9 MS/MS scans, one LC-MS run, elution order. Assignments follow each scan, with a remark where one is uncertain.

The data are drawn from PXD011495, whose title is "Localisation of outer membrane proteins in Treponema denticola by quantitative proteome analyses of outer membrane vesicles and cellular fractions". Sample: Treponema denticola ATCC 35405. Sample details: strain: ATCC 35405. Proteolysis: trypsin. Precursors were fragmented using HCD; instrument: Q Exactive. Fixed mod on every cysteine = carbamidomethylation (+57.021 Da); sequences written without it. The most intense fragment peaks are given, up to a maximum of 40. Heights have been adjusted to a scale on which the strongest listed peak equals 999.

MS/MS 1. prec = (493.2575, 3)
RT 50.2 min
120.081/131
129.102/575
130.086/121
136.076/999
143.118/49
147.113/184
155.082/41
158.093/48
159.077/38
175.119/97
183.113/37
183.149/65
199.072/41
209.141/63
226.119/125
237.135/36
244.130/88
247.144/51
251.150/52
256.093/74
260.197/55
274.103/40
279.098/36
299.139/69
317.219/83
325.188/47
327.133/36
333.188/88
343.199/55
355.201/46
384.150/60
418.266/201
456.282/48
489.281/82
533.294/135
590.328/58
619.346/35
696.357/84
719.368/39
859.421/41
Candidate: LDKVYYYDTGLK
Estimated confidence: 99%
Mass error: +0.4 ppm | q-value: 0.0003
Fragment matches: {"129.10": "y1-H2O", "130.09": "y1-NH3", "136.08": "imm Y", "147.11": "y1", "159.08": "internal TG", "244.13": "internal DK", "256.09": "internal DTG-H2O", "260.20": "y2", "274.10": "internal DTG", "279.10": "internal YD", "299.14": "internal YY-CO", "317.22": "y3", "327.13": "internal YY", "343.20": "internal DKV", "418.27": "y4", "456.28": "b4", "533.29": "y5", "619.35": "b5", "696.36": "y6", "859.42": "y7"}

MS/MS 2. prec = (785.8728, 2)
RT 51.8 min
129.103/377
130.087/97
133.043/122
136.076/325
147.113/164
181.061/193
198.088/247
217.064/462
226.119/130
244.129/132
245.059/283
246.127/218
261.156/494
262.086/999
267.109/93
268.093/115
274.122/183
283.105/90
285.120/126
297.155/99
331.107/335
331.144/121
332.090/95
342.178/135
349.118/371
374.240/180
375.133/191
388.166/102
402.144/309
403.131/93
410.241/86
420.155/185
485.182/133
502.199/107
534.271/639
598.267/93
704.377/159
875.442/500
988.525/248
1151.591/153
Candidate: M(+15.99)NSAYIGNGICINK
Estimated confidence: 99%
Mass error: +2.0 ppm | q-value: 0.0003
Fragment matches: {"129.10": "y1-H2O", "130.09": "y1-NH3", "133.04": "imm C(cam)", "136.08": "imm Y", "147.11": "y1", "198.09": "b2-CH4SO", "244.13": "y2-NH3", "245.06": "b2-NH3", "246.13": "internal IC-CO", "261.16": "y2", "262.09": "b2", "274.12": "internal IC", "285.12": "b3-CH4SO", "331.11": "b3-H2O", "331.14": "internal GIC", "332.09": "b3-NH3", "342.18": "internal IGNG", "349.12": "b3", "374.24": "y3", "388.17": "internal CIN", "402.14": "b4-H2O", "403.13": "b4-NH3", "420.16": "b4", "534.27": "y4", "704.38": "y6", "875.44": "y8", "988.53": "y9", "1151.59": "y10"}

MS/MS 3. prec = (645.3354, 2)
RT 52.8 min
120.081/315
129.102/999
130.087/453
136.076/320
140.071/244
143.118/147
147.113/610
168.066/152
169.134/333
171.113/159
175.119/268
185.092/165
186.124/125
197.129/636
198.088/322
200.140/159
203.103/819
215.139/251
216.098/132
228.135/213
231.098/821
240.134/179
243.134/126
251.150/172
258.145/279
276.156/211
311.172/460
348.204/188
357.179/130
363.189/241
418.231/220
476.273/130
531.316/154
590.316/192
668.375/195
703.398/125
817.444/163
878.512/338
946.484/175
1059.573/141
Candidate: TELENLNLSEK
Estimated confidence: 99%
Mass error: +4.0 ppm | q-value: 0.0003
Fragment matches: {"129.10": "y1-H2O", "130.09": "y1-NH3", "147.11": "y1", "203.10": "a2", "231.10": "b2", "258.15": "y2-H2O", "276.16": "y2", "357.18": "internal LEN", "363.19": "y3", "476.27": "y4", "590.32": "y5", "703.40": "y6", "817.44": "y7", "946.48": "y8", "1059.57": "y9"}

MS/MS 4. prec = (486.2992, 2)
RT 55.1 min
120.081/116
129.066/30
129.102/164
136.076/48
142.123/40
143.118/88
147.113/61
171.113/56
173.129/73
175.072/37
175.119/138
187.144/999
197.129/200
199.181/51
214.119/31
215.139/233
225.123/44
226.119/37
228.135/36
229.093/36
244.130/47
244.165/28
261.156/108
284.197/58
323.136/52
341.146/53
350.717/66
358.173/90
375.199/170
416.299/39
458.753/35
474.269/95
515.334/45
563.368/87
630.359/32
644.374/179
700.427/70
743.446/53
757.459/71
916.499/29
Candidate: TLIGLVNNK
Estimated confidence: 99%
Mass error: +2.8 ppm | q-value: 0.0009
Fragment matches: {"129.10": "y1-H2O", "143.12": "internal IG-CO", "147.11": "y1", "171.11": "internal IG", "187.14": "a2", "197.13": "b2-H2O", "214.12": "internal VN", "215.14": "b2", "229.09": "internal NN", "244.13": "y2-NH3", "261.16": "y2", "284.20": "internal LIG", "358.17": "y3-NH3", "375.20": "y3", "474.27": "y4", "644.37": "y6", "757.46": "y7"}

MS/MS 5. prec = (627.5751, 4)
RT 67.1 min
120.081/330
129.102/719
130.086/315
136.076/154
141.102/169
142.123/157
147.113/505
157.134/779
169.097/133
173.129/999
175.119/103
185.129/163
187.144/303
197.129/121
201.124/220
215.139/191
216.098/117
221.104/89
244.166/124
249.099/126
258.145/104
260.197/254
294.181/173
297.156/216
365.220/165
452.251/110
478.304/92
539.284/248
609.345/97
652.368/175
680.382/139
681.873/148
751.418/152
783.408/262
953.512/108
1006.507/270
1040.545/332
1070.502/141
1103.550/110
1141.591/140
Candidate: SLPAQFKEEDIRFETNVQDLK
Estimated confidence: 60%
Fragment matches: {"120.08": "imm F", "129.10": "y1-H2O", "130.09": "y1-NH3", "147.11": "y1", "173.13": "a2", "201.12": "b2", "260.20": "y2", "297.16": "internal PAQ", "681.87": "y11++"}
Looks chimeric with: AIGDM(+15.99)AAMIAFK (2+), giving b2 185.13, y2 294.18, y3 365.22, y4 478.30, y5 609.35, y6 680.38, y7 751.42, y10 1070.50

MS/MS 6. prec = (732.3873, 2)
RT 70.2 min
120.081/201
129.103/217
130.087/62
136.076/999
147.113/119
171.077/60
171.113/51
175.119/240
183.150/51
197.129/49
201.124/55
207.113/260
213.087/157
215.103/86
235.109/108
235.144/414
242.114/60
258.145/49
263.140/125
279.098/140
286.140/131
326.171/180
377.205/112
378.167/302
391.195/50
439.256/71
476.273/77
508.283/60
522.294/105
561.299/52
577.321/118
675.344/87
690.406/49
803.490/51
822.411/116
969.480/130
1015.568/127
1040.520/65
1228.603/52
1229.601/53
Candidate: VYDAPDLLTVTEK
Estimated confidence: 99%
Mass error: +3.1 ppm | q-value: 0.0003
Fragment matches: {"129.10": "y1-H2O", "130.09": "y1-NH3", "136.08": "imm Y", "147.11": "y1", "201.12": "internal TV", "213.09": "internal PD", "235.14": "a2", "258.15": "y2-H2O", "263.14": "b2", "279.10": "internal YD", "326.17": "internal PDL", "377.21": "y3", "378.17": "b3", "439.26": "internal PDLL", "476.27": "y4", "577.32": "y5", "690.41": "y6", "803.49": "y7", "1015.57": "y9"}

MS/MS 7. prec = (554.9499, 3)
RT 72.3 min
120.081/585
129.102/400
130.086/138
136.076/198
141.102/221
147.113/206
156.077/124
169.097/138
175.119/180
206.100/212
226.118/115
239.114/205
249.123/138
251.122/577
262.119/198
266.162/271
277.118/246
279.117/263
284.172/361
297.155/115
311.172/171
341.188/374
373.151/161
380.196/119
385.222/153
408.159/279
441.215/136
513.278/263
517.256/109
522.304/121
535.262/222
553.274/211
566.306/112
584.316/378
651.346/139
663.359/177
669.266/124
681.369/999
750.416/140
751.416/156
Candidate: MFEFNLTVPAGATHK
Estimated confidence: 99%
Mass error: +2.6 ppm | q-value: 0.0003
Fragment matches: {"120.08": "imm F", "129.10": "y1-H2O", "130.09": "y1-NH3", "141.10": "internal PA-CO", "147.11": "y1", "169.10": "internal PA", "226.12": "internal PAG", "239.11": "internal TH", "249.12": "internal FE-CO", "251.12": "a2", "262.12": "internal FN", "266.16": "y2-H2O", "277.12": "internal FE", "279.12": "b2", "284.17": "y2", "297.16": "internal PAGA", "341.19": "y7++", "385.22": "y3", "408.16": "b3", "513.28": "y5", "535.26": "internal PAGATH", "566.31": "y6-H2O", "584.32": "y6", "663.36": "y7-H2O", "669.27": "b5", "681.37": "y7"}

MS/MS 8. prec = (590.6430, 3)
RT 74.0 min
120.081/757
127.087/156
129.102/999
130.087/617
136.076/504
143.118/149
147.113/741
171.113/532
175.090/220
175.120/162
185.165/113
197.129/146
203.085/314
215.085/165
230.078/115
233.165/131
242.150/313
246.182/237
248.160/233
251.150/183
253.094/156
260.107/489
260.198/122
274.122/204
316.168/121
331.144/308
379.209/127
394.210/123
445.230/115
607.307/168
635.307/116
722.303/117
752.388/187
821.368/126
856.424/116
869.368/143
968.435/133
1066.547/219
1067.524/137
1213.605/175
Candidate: IGAMALFGEKYEDVVK
Estimated confidence: 90%
Mass error: +0.1 ppm | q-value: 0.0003
Fragment matches: {"120.08": "imm F", "129.10": "y1-H2O", "130.09": "y1-NH3", "136.08": "imm Y", "143.12": "a2", "147.11": "y1", "171.11": "b2", "175.09": "internal AM-CO", "203.09": "internal AM", "242.15": "b3", "246.18": "y2", "260.11": "internal GAM", "274.12": "internal AMA", "316.17": "internal MAL", "331.14": "internal GAMA", "607.31": "y10++", "752.39": "y6", "1066.55": "y9", "1213.61": "y10"}

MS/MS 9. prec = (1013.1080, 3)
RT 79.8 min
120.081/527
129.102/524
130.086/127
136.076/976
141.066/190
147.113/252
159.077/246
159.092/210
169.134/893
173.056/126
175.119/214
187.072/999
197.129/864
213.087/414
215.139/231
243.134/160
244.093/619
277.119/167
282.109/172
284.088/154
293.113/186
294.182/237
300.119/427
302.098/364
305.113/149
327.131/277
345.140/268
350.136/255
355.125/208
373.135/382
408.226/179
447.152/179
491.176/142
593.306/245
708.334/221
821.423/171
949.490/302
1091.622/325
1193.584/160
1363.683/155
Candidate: ADGEYPDSM(+15.99)WETFEAVEDKLDNANFK
Estimated confidence: 90%
Mass error: +1.7 ppm | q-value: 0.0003
Fragment matches: {"120.08": "imm F", "129.10": "y1-H2O", "130.09": "y1-NH3", "136.08": "imm Y", "147.11": "y1", "159.08": "a2", "159.09": "imm W", "173.06": "internal DG", "187.07": "b2", "213.09": "internal PD", "244.09": "b3", "277.12": "internal FE", "282.11": "internal PDS-H2O", "284.09": "internal DGE-H2O", "293.11": "internal EY", "294.18": "y2", "300.12": "internal PDS", "302.10": "internal DGE", "345.14": "a4", "350.14": "internal GEY", "355.13": "b4-H2O", "373.14": "b4", "408.23": "y3", "447.15": "internal PDSM(+15.99)", "593.31": "y5", "708.33": "y6", "821.42": "y7", "1193.58": "y10", "1363.68": "y12"}